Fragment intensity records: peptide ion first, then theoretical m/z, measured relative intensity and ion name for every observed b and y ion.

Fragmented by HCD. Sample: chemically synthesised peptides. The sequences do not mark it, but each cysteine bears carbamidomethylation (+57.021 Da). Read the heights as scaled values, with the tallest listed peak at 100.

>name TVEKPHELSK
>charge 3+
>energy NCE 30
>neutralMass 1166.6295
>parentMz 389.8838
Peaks
	x=710.38; y=100; ann=y6
	x=484.26; y=27; ann=y8^2+
	x=201.12; y=24; ann=b2
	x=355.70; y=19; ann=y6^2+
	x=147.11; y=18; ann=y1
	x=533.80; y=17; ann=y9^2+
	x=476.27; y=17; ann=y4
	x=419.74; y=15; ann=y7^2+
	x=613.33; y=13; ann=y5
	x=234.14; y=13; ann=y2
	x=692.37; y=11; ann=b6
	x=347.23; y=8; ann=y3
	x=458.26; y=6; ann=b4
	x=821.42; y=5; ann=b7
	x=838.48; y=5; ann=y7

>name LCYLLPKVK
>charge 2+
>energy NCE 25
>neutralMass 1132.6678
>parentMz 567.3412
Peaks
	x=860.56; y=100; ann=y7
	x=274.12; y=61; ann=b2
	x=471.33; y=40; ann=y4
	x=510.80; y=40; ann=y8^2+
	x=697.50; y=29; ann=y6
	x=584.41; y=24; ann=y5
	x=437.19; y=20; ann=b3
	x=550.27; y=14; ann=b4
	x=663.35; y=8; ann=b5
	x=1020.59; y=7; ann=y8
	x=987.57; y=6; ann=b8
	x=147.11; y=5; ann=y1
	x=430.78; y=3; ann=y7^2+
	x=246.18; y=2; ann=y2
	x=494.29; y=1; ann=b8^2+
	x=888.50; y=1; ann=b7
	x=374.28; y=1; ann=y3

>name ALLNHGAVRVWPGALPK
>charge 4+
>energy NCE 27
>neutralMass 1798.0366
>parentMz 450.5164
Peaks
	x=538.98; y=100; ann=y15^3+
	x=576.67; y=36; ann=y16^3+
	x=463.27; y=22; ann=y13^3+
	x=501.28; y=20; ann=y14^3+
	x=244.17; y=19; ann=y2
	x=625.87; y=17; ann=y12^2+
	x=694.40; y=13; ann=y13^2+
	x=686.39; y=12; ann=b13^2+
	x=185.13; y=9; ann=b2
	x=751.42; y=6; ann=y14^2+
	x=582.36; y=3; ann=y6
	x=147.11; y=3; ann=y1
	x=609.35; y=2; ann=b11^2+
	x=721.90; y=2; ann=b14^2+
	x=597.36; y=2; ann=y11^2+
	x=485.31; y=2; ann=y5
	x=291.68; y=1; ann=y6^2+
	x=357.25; y=1; ann=y3
	x=561.84; y=1; ann=y10^2+
	x=428.29; y=1; ann=y4
	x=807.96; y=1; ann=y15^2+
	x=677.37; y=1; ann=b7
	x=512.31; y=1; ann=y9^2+
	x=516.31; y=1; ann=b10^2+
	x=867.51; y=1; ann=y8
	x=466.77; y=1; ann=b9^2+
	x=768.44; y=1; ann=y7
	x=298.21; y=1; ann=b3
	x=778.45; y=1; ann=b15^2+
	x=384.72; y=1; ann=y7^2+
	x=1371.76; y=1; ann=b13
	x=481.61; y=1; ann=b14^3+
	x=406.57; y=1; ann=b11^3+
	x=657.88; y=1; ann=b12^2+

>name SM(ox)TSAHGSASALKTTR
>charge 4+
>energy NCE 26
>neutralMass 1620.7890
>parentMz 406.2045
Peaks
	x=463.25; y=100; ann=y14^3+
	x=377.21; y=51; ann=y3
	x=496.28; y=40; ann=y10^2+
	x=505.31; y=26; ann=y4
	x=429.57; y=25; ann=y13^3+
	x=376.88; y=23; ann=y11^3+
	x=564.81; y=20; ann=y11^2+
	x=512.26; y=13; ann=y15^3+
	x=400.55; y=13; ann=y12^3+
	x=235.07; y=11; ann=b2
	x=643.84; y=9; ann=y13^2+
	x=600.33; y=8; ann=y12^2+
	x=253.16; y=6; ann=y4^2+
	x=618.39; y=6; ann=y5
	x=467.77; y=6; ann=y9^2+
	x=309.70; y=5; ann=y5^2+
	x=388.73; y=4; ann=y7^2+
	x=175.12; y=4; ann=y1
	x=276.17; y=3; ann=y2
	x=424.25; y=3; ann=y8^2+
	x=689.43; y=3; ann=y6
	x=776.46; y=2; ann=y7
	x=694.37; y=2; ann=y14^2+
	x=991.55; y=2; ann=y10
	x=1004.41; y=2; ann=b11
	x=345.22; y=2; ann=y6^2+
	x=336.12; y=1; ann=b3
	x=494.19; y=1; ann=b5
	x=316.13; y=1; ann=b6^2+
	x=623.30; y=1; ann=b13^2+
	x=847.50; y=1; ann=y8
	x=467.19; y=1; ann=b10^2+
	x=846.34; y=1; ann=b9
	x=934.53; y=1; ann=y9

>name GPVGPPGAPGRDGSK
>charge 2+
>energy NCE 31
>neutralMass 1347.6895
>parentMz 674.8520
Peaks
	x=519.77; y=100; ann=y11^2+
	x=548.28; y=62; ann=y12^2+
	x=941.48; y=58; ann=y10
	x=716.37; y=38; ann=y7
	x=155.08; y=38; ann=b2
	x=1038.53; y=36; ann=y11
	x=1095.55; y=35; ann=y12
	x=1194.62; y=14; ann=y13
	x=311.17; y=14; ann=b4
	x=471.24; y=14; ann=y10^2+
	x=844.43; y=11; ann=y9
	x=633.34; y=11; ann=b8
	x=646.34; y=10; ann=y14^2+
	x=147.11; y=9; ann=y1
	x=254.15; y=9; ann=b3
	x=291.17; y=8; ann=y3
	x=408.22; y=7; ann=b5
	x=787.41; y=6; ann=y8
	x=787.41; y=6; ann=b10
	x=597.81; y=5; ann=y13^2+
	x=1058.54; y=4; ann=b12
	x=562.29; y=4; ann=y5
	x=562.30; y=4; ann=b7